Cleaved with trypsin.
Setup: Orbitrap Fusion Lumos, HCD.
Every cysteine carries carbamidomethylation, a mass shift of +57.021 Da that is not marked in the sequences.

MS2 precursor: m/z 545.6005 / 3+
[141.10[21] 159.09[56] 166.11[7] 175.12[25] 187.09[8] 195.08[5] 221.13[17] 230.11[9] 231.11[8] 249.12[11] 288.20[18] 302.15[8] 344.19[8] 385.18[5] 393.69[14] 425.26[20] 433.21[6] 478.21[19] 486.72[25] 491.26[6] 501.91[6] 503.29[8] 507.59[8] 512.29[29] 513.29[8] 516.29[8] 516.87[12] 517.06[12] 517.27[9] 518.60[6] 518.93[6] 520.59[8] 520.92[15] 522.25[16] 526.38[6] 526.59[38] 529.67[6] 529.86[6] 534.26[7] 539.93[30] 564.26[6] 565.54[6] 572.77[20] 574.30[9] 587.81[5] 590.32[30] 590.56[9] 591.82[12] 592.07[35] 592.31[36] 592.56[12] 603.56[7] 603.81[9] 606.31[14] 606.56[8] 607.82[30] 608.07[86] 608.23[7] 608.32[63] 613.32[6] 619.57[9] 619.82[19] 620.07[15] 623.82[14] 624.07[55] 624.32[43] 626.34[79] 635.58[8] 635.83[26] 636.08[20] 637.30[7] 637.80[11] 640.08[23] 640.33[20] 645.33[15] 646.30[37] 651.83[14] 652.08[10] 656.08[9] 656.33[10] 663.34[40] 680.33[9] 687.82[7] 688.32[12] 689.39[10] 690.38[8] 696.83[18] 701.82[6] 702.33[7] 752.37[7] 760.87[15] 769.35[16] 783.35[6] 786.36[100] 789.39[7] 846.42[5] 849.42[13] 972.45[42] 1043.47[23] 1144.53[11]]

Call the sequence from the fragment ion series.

The 3+ precursor ion, m/z 545.6005, has neutral mass 1633.780 Da.

y series read C-terminus first; origin at water plus a proton (19.018):
y1 175.12: +156.10 = R
y2 288.20: +113.08 = L/I
y3 425.26: +137.06 = H
y4 512.29: +87.03 = S
y5 626.34: +114.05 = N
y6 786.36: +160.02 = C(+57.02)
y7 972.45: +186.09 = W
y8 1043.47: +71.02 = A
y9 1144.53: +101.06 = T
MH+ minus the last y ion: 490.26 = an unresolved gap

b fragments, read from the N-terminus, starting with one proton (1.007):
b 344.19: +343.18 = an unresolved gap
b 491.26: +147.07 = F
b 592.31: +101.05 = T
b 663.34: +71.03 = A
b 849.42: +186.08 = W

The steps fix <gap 343.18>FTAWCNSHLR, where a mass stands for residues that they leave open. Read L as L or I.

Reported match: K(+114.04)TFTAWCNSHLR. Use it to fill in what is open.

343.18 Da is K(+114.04)T, whose residues add up to 343.186.
The peptide's calculated mass is 1633.778 Da.

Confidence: 99%
Fragment annotation: {"immonium W": 159.09, "y1": 175.12, "internal TF-CO": 221.13, "internal TF-H2O": 231.11, "internal TF": 249.12, "y2": 288.20, "b2": 344.19, "y6-NH3²⁺": 385.18, "y6²⁺": 393.69, "y3": 425.26, "y7-NH3²⁺": 478.21, "y7²⁺": 486.72, "b3": 491.26, "y4": 512.29, "y8²⁺": 522.25, "parent-NH3³⁺": 539.93, "y9-NH3²⁺": 564.26, "y9²⁺": 572.77, "b4-H2O": 574.30, "b4": 592.31, "y5-H2O": 608.32, "y5": 626.34, "y10-H2O²⁺": 637.30, "y10-NH3²⁺": 637.80, "b5-H2O": 645.33, "y10²⁺": 646.30, "b5": 663.34, "y11-H2O²⁺": 687.82, "y11-NH3²⁺": 688.32, "y11²⁺": 696.83, "y6-NH3": 769.35, "y6": 786.36, "b6": 849.42, "y7": 972.45, "y8": 1043.47, "y9": 1144.53}